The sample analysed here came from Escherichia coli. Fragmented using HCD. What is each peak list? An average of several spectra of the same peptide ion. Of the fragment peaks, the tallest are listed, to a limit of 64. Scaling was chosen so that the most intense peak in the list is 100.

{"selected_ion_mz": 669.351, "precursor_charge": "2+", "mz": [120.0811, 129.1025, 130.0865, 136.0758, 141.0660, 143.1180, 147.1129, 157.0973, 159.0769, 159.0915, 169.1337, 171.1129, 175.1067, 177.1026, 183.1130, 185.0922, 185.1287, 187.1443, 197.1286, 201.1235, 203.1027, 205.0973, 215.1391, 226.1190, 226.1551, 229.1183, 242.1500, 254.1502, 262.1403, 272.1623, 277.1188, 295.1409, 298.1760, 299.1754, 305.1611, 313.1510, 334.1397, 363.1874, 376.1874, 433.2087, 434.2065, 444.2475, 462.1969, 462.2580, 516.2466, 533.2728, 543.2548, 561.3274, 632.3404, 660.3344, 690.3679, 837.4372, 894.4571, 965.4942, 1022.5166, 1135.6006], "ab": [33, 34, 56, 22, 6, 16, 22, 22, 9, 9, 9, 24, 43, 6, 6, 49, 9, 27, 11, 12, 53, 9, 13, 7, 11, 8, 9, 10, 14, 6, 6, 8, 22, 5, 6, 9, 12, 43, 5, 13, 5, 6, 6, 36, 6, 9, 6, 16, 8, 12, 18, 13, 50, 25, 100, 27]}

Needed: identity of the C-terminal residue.
Lysine, written K.

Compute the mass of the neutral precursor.
The value is 1336.687 Da, the product of (m/z − 1.00728) and 2.

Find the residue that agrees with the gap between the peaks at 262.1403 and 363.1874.
It works out to 101.0471, which fits threonine (T) (residue mass 101.0477).

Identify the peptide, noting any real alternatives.
TTIGAGFEVVTDK
Confidence in the match: 99%

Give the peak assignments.
y1 147.11 | y2 262.14 | y3 363.19 | y4 462.26 | y5 561.33 | y6 690.37 | y7 837.44 | y8 894.46 | y9 965.49 | y10 1022.52 | y11 1135.60 | b2 203.10 | b5 444.25 | y1-H2O 129.10 | y1-NH3 130.09 | b2-H2O 185.09 | b3-H2O 298.18 | a2 175.11 | IG-CO internal 143.12 | IG internal 171.11 | GF-CO internal 177.10 | VT-H2O internal 183.11 | TI-CO internal 187.14 | TI-H2O internal 197.13 | VT internal 201.12 | GF internal 205.10 | TI internal 215.14 | EV internal 229.12 | IGA internal 242.15 | TIG-H2O internal 254.15 | TIG internal 272.16 | FE internal 277.12 | IGAG internal 299.18 | GFE internal 334.14 | FEV internal 376.19 | GFEV internal 433.21 | immonium F 120.08 | GFEV internal isotope 434.21

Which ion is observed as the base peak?
Peak at m/z 1022.5166, assigned y10: the last 10 residues (GAGFEVVTDK), charge 1+.

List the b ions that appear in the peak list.
b2 and b5.